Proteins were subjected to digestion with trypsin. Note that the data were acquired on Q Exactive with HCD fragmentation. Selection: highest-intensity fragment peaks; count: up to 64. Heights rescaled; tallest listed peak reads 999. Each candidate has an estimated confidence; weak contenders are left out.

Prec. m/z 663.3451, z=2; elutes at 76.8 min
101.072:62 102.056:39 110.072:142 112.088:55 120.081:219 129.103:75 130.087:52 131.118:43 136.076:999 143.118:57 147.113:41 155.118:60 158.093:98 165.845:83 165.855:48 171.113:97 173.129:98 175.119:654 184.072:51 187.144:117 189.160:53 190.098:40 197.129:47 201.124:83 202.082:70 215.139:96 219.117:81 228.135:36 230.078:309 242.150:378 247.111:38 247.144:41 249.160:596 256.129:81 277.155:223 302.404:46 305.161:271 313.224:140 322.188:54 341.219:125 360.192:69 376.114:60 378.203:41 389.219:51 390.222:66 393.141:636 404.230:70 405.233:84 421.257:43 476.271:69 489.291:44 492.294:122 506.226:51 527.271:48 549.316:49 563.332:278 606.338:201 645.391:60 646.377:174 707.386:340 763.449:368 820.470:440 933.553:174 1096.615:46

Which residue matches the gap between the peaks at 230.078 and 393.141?
That is a gap of 163.063, so it matches tyrosine (Y) (residue mass 163.063).

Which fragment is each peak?
- 175.119: y1
- 492.294: y4
- 549.316: y5
- 606.338: y6
- 707.386: y7
- 820.470: y8
- 933.553: y9
- 1096.615: y10
- 230.078: b2
- 393.141: b3
- 506.226: b4
- 158.093: y1-NH3
- 376.114: b3-NH3
- 202.082: a2
- 187.144: internal-IT-CO
- 197.129: internal-IT-H2O
- 215.139: internal-IT
- 249.160: internal-YI-CO
- 277.155: internal-YI
- 112.088: imm(R-NH3)
- 120.081: imm(F)
- 136.076: imm(Y)

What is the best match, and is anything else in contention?
NDYIITGGGFLR, firm, 98%

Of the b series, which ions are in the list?
b2, b3 and b4.

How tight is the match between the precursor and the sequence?
Error in ppm: -1.4 (calculated m/z 663.3461).

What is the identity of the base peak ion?
The signal at m/z 136.076 is annotated imm(Y): the immonium ion of tyrosine.

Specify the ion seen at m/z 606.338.
Ion: y6. m/z: 606.338. Corresponds to the last 6 residues (GGGFLR), charge 1+.